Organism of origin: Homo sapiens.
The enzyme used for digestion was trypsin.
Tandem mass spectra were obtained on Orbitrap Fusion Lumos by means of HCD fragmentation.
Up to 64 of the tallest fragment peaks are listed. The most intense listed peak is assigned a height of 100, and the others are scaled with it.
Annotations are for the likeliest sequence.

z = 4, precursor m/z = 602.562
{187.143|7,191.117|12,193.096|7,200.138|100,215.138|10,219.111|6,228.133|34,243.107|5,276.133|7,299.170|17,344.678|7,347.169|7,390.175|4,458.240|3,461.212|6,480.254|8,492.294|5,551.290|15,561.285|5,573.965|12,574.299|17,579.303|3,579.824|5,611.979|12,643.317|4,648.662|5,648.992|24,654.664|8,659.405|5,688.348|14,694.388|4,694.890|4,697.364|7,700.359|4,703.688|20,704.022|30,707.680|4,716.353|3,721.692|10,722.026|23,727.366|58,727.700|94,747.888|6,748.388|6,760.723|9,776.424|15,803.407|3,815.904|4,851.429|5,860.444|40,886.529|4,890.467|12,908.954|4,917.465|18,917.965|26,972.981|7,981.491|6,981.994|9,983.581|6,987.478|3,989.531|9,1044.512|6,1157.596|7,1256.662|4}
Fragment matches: y4 = 480.254, y5 +A = 551.290, y6^2 +H = 344.678, y8^2 +NL = 458.240, y9 +E = 1044.512, y10 +I = 1157.596, y10^2 = 579.303, y11 +V = 1256.662, y12^2 +H = 697.364, y13^2 +T = 747.888, y15^3 +PQ = 573.965, y16^2 +N = 917.465, y16^3 = 611.979, y17^2 +Q = 981.491, y17^3 = 654.664, y18^3 +F = 703.688, y19^3 +A = 727.366, b2 +(+57.02)-AV = 228.133, b3 +A = 299.170, b5 +FQ = 574.299, b15^2 = 860.444, y14-NH3^2 = 803.407, y16-NH3^2 = 908.954, y17-NH3^2 = 972.981, b15-H2O^2 = 851.429, a2 = 200.138, int AF-CO = 191.117, int AF = 219.111, int QN = 243.107, int FQ = 276.133, int AFQ = 347.169, int FQN = 390.175, int AFQN = 461.212, y18^3+i = 704.022, y19^3+i = 727.700, y13^2+i = 748.388, y16^2+i = 917.965, y17^2+i = 981.994
Leading candidate: (+57.02)-AVAFQNPQTHVIENLHAAAYR
Estimated confidence: likely